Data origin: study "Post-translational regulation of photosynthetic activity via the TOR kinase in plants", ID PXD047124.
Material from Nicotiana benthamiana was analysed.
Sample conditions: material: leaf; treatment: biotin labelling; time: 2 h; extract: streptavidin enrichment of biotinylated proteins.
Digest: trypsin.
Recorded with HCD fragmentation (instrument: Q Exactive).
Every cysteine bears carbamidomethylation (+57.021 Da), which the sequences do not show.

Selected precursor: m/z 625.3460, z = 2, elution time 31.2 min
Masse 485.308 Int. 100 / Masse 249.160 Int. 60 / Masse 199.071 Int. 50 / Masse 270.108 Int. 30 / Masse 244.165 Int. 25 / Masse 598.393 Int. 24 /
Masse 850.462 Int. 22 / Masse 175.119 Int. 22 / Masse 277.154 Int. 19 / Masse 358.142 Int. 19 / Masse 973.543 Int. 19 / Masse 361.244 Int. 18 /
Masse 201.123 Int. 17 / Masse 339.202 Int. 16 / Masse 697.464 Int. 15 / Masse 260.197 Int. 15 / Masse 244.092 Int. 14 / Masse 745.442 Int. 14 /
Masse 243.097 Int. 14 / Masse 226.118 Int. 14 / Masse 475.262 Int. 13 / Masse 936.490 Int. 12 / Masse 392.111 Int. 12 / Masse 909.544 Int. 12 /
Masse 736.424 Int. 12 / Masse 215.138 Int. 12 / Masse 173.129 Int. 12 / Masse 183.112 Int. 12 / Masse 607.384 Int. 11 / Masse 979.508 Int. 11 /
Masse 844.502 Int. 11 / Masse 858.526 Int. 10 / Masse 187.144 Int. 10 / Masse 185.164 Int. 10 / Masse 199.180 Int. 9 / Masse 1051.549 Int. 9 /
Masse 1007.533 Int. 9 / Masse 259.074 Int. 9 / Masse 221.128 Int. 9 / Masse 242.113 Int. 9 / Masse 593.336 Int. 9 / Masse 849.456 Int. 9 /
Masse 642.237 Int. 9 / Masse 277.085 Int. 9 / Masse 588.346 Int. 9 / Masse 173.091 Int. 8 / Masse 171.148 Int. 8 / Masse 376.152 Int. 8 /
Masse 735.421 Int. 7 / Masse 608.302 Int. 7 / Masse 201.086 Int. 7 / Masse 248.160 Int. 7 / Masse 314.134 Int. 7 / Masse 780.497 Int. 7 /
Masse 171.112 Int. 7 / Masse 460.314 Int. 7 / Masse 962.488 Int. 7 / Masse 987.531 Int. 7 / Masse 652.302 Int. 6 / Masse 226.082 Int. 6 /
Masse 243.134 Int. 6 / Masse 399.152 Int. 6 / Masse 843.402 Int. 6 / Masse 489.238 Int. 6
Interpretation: YLEM(ox)VIPQIK, 50%; else YLEM(ox)VLPQIK, 50%
The I/L forms fit the peaks equally well.
Observed mass: 1248.677 Da
Matched peaks (first sequence): {"y(2)": 260.197, "y(4)": 485.308, "y(5)": 598.393, "y(6)": 697.464, "y(7)": 844.502, "y(8)": 973.543, "b(2)": 277.154, "b(5)": 652.302, "y(7)-CH4SO": 780.497, "y(8)-CH4SO": 909.544, "b(4)-CH4SO": 489.238, "a(2)": 249.160, "internal IPQ": 339.202, "internal EM(ox)V-H2O": 358.142, "internal EM(ox)V": 376.152}